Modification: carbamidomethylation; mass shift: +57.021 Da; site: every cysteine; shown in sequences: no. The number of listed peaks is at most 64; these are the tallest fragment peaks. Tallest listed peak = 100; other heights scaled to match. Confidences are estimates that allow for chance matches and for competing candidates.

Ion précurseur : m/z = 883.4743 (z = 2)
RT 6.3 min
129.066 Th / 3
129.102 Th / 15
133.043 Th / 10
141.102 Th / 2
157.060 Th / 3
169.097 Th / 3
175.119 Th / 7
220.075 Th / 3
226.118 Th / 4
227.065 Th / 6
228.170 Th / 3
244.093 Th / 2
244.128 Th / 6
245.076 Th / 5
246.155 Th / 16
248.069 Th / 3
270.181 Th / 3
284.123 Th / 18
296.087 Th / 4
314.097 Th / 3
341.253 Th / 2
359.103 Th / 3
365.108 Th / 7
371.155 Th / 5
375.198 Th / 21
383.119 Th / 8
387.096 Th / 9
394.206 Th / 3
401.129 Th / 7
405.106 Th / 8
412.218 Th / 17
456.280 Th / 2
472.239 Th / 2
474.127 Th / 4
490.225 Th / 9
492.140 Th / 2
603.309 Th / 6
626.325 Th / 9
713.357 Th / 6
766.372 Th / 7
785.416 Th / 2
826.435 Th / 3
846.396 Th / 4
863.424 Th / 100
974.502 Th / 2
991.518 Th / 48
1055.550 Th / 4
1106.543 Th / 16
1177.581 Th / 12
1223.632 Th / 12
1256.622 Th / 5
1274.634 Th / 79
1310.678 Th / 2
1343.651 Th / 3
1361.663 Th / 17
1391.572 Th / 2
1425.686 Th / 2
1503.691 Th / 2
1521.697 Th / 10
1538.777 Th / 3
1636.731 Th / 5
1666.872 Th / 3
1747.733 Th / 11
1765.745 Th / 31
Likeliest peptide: VKLDSPAGTALSPSGHTK
Confidence: 90%
Modified residues: none
Chemical formula: C76H128N22O26
Calculated monoisotopic mass: 1764.9370 Da
Intensity explained: 12%
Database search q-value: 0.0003
Residues whose order the peaks leave open: P6-A7, G8-A10, P13-K18
Ions assigned: y6 626.325, y7 713.357, y8 826.435, y11 1055.550, y13 1223.632, y14 1310.678, y15 1425.686, y16 1538.777, y17 1666.872, b2 228.170, b3 341.253, b4 456.280, y1-H2O 129.102, y13-H2O^2 603.309
Probable second peptide in the scan: EDCSPADKPYIDEAR/2 at m/z 883.39, with y1 175.119, b2 245.076, y2 246.155, y3 375.198, b3 405.106, y4 490.225, b4 492.140, y6 766.372, y7 863.424, y8 991.518, y9 1106.543, y10 1177.581, y11 1274.634, y12 1361.663, b12 1391.572, y13 1521.697, y14 1636.731

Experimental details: Digest: trypsin. Data were collected on Orbitrap Fusion Lumos.